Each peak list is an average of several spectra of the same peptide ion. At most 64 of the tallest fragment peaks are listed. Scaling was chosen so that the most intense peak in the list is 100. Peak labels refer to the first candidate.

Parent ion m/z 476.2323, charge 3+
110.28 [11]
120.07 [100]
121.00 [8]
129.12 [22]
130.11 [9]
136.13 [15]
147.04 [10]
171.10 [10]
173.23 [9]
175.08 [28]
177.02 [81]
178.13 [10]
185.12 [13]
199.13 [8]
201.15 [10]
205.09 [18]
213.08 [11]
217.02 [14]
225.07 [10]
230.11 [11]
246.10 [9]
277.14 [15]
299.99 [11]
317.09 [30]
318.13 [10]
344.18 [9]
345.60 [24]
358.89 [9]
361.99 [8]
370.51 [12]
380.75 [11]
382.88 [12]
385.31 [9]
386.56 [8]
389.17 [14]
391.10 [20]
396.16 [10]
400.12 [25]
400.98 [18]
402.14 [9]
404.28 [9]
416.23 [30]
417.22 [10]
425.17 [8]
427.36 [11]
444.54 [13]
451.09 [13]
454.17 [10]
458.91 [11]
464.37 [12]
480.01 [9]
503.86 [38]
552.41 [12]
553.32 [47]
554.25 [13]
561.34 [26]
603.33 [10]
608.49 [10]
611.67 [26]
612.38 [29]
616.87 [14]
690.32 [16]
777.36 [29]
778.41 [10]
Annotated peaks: 120.07 [immonium F]; 177.02 [a2]; 553.32 [y5]; 503.86 [y9++]; 416.23 [y4]; 317.09 [y3]; 777.36 [y7]; 175.08 [y1]; 561.34 [y10++]; 345.60 [y6++]; 205.09 [b2]; 690.32 [y6]; 389.17 [y7++]; 554.25 [y5 isotope]; 778.41 [y7 isotope]; 417.22 [y4 isotope]; 246.10 [y2]
Best match: GFTDTQSHHVAAR 0.99
PTMs: none
Share of listed intensity explained: 48%
Residues whose order the peaks leave open: G1-F2, T5-Q6

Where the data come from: The biological source of the sample is Zea mays. Spectra were acquired by HCD fragmentation. MS2 resolution: low (0.5 m/z tolerance).